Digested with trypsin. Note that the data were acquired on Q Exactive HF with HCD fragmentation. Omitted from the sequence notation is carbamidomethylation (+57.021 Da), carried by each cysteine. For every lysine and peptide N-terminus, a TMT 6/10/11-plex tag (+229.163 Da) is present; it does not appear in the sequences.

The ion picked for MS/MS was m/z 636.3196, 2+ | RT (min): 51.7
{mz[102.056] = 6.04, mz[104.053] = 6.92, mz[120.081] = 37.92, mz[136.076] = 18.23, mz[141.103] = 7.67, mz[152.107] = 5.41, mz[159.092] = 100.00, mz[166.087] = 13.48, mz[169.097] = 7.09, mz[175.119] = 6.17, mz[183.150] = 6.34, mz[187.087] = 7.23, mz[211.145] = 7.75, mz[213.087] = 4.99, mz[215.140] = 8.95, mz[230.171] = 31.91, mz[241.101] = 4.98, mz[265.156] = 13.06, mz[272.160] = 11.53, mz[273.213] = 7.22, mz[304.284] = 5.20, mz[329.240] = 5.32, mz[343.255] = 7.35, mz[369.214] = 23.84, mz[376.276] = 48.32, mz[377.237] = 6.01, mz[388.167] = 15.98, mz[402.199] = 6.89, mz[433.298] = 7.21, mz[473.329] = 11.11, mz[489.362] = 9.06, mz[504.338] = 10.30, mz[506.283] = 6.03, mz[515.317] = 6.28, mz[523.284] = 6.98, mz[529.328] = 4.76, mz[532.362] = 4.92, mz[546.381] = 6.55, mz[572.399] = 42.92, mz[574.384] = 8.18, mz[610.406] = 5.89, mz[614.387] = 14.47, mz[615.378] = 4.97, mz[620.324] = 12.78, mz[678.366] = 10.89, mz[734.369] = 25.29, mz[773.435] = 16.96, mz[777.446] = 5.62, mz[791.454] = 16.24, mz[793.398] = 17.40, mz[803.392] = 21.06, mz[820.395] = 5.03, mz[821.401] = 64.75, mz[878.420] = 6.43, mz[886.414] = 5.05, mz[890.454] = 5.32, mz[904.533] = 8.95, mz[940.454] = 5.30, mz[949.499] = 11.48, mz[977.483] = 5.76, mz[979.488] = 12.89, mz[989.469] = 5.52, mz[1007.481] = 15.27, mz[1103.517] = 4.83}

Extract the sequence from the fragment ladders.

Taking the precursor at m/z 636.3196 with its charge of 2+, we get a neutral mass of 1270.625 Da.

We read the b series from the N-terminus, starting from a proton (1.007):
b1 377.237: +376.230 = F with the terminal +229.16
b2 506.283: +129.046 = E
b3 620.324: +114.041 = N
b4 734.369: +114.045 = N
b5 821.401: +87.032 = S
b6 1007.481: +186.080 = W
The whole peptide (MH+ - H2O) lies 246.14 above the last b ion, matching maybe F + V; order not shown

The steps fix FENNSW(246.14 Da), where a mass stands for residues that they leave open.

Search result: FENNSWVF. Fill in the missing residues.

Gap 246.14 -> VF (246.137)
Its calculated mass is 1270.619 Da, and the precursor gives 1270.625.

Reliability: almost certain
Matched peaks: {"immonium E": 102.056, "immonium F": 120.081, "immonium W": 159.092, "y1": 166.087, "whole tag": 230.171, "y2": 265.156, "b1": 377.237, "b2": 506.283, "b3": 620.324, "b4": 734.369, "b5-H2O": 803.392, "b5": 821.401, "a6": 979.488, "b6-H2O": 989.469, "b6": 1007.481}